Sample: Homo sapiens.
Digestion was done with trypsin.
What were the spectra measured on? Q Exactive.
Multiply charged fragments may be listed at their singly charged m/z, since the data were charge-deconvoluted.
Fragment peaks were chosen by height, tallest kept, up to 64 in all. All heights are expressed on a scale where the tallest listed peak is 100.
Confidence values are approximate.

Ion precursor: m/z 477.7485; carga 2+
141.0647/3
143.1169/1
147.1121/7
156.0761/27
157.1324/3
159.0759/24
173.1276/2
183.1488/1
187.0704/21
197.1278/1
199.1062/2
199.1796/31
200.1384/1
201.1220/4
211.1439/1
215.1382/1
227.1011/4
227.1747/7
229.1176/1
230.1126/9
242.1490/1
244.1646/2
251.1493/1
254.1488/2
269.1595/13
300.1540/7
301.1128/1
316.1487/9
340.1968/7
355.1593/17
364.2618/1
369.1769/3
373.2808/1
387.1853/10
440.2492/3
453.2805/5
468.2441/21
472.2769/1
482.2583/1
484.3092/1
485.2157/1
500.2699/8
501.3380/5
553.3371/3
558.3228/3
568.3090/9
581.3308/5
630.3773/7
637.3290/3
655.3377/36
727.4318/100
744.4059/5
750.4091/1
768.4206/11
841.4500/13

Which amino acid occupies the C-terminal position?
Histidine, H.

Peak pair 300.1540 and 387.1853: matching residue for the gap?
The residue matching the gap of 87.0313 is serine (S), residue mass 87.0320.

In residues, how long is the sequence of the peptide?
The peptide is 9 residues long.

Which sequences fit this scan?
DALSDLALH
How sure: secure, 99%

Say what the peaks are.
- 655.34: y6
- 156.08: y1
- 159.08: a2
- 187.07: b2
- 269.16: y2
- 768.42: y7
- 387.19: b4
- 568.31: y5
- 316.15: internal-LSD
- 340.20: y3
- 300.15: b3
- 453.28: y4
- 369.18: b4-H2O
- 637.33: y6-H2O
- 750.41: y7-H2O
- 251.15: y2-H2O

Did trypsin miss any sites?
None present.

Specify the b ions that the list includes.
b2, b3 and b4.

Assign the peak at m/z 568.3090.
m/z: 568.3090 | Ion: y5 | Description: the last 5 residues (DLALH), charge 1+

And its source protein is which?
T-complex protein 1 subunit delta (CCT4, P50991), residues 307 to 315.